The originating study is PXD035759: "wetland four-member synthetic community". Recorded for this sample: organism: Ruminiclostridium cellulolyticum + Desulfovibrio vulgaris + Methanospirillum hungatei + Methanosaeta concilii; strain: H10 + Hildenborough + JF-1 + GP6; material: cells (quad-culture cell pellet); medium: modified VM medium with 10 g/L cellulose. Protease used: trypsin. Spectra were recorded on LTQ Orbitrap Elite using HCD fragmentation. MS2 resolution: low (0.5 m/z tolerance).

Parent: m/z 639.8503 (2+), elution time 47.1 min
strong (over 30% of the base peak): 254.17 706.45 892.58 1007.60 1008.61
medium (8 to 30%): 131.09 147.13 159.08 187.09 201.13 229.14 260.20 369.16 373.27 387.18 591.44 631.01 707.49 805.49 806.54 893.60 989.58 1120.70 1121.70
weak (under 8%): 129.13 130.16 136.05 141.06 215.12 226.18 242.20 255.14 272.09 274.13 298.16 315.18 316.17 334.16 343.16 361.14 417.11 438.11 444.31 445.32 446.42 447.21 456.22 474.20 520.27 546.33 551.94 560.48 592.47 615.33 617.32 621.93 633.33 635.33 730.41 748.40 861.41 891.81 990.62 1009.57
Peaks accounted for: 147.13 (y(1)+) | 260.20 (y(2)+) | 373.27 (y(3)+) | 444.31 (y(4)+) | 591.44 (y(5)+) | 706.45 (y(6)+) | 805.49 (y(7)+) | 892.58 (y(8)+) | 1007.60 (y(9)+) | 1120.70 (y(10)+) | 159.08 (b(2)+) | 272.09 (b(3)+) | 387.18 (b(4)+) | 474.20 (b(5)+) | 129.13 (y(1)-H2O+) | 130.16 (y(1)-NH3+) | 242.20 (y(2)-H2O+) | 989.58 (y(9)-H2O+) | 141.06 (b(2)-H2O+) | 254.17 (b(3)-H2O+) | 369.16 (b(4)-H2O+) | 456.22 (b(5)-H2O+) | 131.09 (a(2)+) | 631.01 (precursor-H2O++) | 592.47 (y(5)+ isotope) | 707.49 (y(6)+ isotope) | 806.54 (y(7)+ isotope) | 893.60 (y(8)+ isotope) | 1008.61 (y(9)+ isotope) | 1121.70 (y(10)+ isotope)
Peptide call: GTIDSVDFALLK
Certainty: firm, 99%
Formula: C58H95N13O19
Calculated monoisotopic mass: 1277.6867 Da
Explained intensity: 76%
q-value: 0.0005
Protein match: cellulase (Ccel_1298, B8I0S8)
Protein positions: 423-434
Measured neutral mass: 1277.686 Da